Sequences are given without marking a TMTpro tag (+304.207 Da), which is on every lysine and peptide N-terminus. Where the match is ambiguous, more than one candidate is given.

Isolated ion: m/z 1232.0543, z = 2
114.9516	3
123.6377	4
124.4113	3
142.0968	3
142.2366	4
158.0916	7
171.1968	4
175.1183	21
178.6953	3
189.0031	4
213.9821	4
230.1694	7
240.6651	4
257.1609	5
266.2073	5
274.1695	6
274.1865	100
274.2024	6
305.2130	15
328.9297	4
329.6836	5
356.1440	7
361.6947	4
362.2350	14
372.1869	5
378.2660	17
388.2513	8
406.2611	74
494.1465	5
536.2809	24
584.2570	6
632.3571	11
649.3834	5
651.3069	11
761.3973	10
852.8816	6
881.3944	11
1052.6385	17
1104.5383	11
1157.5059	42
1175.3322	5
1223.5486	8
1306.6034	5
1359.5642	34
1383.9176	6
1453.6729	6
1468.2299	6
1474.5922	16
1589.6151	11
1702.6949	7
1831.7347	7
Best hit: TPEELDDSDFETEDFDVR
Confidence: 0.99
Other candidates: n/a
Modifications: only the fixed ones
Chemical formula: C99[13C]7H156N22[15N]2O43
Monoisotopic mass: 2462.0934 Da
Precursor mass error: +0.3 ppm
Explained intensity: 75%
Bonds covered: 13 of 17
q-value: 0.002
Protein: Catenin alpha-1 (Ctnna1, P26231)
Identified fragments: y1-NH3 at 158.0916; y1 at 175.1183; y2-NH3 at 257.1609; y2 at 274.1865; tag ion at 305.2130; internal-PEE at 356.1440; y3-NH3 at 372.1869; a1 at 378.2660; b1 at 406.2611; y4 at 536.2809; internal-PEELD at 584.2570; b3 at 632.3571; y5 at 651.3069; b4 at 761.3973; y7 at 881.3944; b7 at 1104.5383; y9 at 1157.5059; b9 at 1306.6034; y11 at 1359.5642; b10 at 1453.6729; y12 at 1474.5922; y13 at 1589.6151; y14 at 1702.6949; y15 at 1831.7347

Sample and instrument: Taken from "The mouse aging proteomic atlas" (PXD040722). The sample was obtained from Mus musculus. Experimental condition: strain: C57BL/6J; genotype: wild type; mixed in run: ages 6, 15, 24 and 30 months. Protease: trypsin. Instrument | Orbitrap Fusion Lumos.